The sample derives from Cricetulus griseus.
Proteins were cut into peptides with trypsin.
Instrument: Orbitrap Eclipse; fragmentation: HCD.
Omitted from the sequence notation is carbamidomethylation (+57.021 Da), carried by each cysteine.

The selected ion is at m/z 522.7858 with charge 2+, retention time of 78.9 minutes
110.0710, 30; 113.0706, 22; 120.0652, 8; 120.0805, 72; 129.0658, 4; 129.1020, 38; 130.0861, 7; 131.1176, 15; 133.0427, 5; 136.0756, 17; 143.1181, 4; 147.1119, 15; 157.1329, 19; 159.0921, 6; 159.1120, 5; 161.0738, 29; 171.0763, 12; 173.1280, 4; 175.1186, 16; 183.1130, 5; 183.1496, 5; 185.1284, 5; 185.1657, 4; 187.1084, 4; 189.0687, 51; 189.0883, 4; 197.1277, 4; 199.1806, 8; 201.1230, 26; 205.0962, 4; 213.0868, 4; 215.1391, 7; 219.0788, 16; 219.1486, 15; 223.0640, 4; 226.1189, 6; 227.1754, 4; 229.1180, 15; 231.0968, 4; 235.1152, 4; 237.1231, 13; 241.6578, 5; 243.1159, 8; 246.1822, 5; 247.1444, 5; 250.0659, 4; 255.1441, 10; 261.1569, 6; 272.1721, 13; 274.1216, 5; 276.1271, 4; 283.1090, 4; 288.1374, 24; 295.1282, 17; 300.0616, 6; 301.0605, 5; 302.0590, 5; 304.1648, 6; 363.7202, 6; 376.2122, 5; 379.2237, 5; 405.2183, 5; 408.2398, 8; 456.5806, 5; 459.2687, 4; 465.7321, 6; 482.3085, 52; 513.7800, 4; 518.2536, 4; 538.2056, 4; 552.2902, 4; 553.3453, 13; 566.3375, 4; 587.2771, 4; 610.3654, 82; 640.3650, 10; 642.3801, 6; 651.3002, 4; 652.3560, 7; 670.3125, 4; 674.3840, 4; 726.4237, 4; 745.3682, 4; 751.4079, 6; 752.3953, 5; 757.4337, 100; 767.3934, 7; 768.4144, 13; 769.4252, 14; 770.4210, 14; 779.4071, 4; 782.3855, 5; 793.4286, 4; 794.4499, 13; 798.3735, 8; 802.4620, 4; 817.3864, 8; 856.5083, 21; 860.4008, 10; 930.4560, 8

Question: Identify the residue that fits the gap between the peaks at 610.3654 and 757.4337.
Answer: The gap amounts to 147.0683; the matching residue is phenylalanine (F) at residue mass 147.0684.

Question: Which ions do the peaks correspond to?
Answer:
175.1186	y1 +R
272.1721	y2 +P
482.3085	y4 +PI
553.3453	y5 +A
610.3654	y6 +G
757.4337	y7 +F
379.2237	y7++
856.5083	y8 +V
189.0687	b2 +GM
288.1374	b3 +V
255.1441	y2-NH3
161.0738	a2
513.7800	parent-H2O++
129.0658	internal-GA
205.0962	internal-FG
219.1486	internal-VF-CO
226.1189	internal-GAP
247.1444	internal-VF
304.1648	internal-VFG
120.0805	F immonium

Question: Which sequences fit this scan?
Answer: GMVFGAPIPR
Confidence: 99%